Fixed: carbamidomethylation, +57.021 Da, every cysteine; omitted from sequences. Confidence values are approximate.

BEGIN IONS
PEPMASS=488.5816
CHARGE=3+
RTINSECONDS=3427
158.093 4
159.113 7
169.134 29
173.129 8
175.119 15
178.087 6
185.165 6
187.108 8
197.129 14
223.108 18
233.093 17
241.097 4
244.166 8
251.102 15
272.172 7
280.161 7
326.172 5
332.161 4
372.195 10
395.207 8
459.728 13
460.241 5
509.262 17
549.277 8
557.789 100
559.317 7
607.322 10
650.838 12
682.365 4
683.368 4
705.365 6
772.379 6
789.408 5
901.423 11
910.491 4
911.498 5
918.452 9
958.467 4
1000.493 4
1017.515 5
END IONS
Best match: YSVPVETEMRPR - secure
Modified residues: none | Chemical formula: C63H102N18O20S | Calculated mass: 1462.7238 Da | Backbone bonds with an ion: 9 of 11 | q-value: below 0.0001 | Residues whose order the peaks leave open: T7-E8, M9-R10
Peak identities:
y1-NH3: 158.093
int SV-CO: 159.113
int VP-CO: 169.134
y1: 175.119
int SV: 187.108
int VP: 197.129
a2: 223.108
b2-H2O: 233.093
b2: 251.102
y2: 272.172
y4++: 280.161
int PVE: 326.172
b3-H2O: 332.161
y9+++: 372.195
y6++: 395.207
y7++: 459.728
y8++: 509.262
y9-NH3++: 549.277
y9++: 557.789
y4: 559.317
y10++: 607.322
y11++: 650.838
y6-NH3: 772.379
y6: 789.408
y7-NH3: 901.423
y7: 918.452
y8-NH3: 1000.493
y8: 1017.515

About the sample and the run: This sample is of Bombyx mori origin. The sample: material: whole animal; time: pupa, day 3 post-pupation; stage: pupa. For digestion, trypsin was used. How were the spectra acquired? On Orbitrap Exploris 480, using HCD.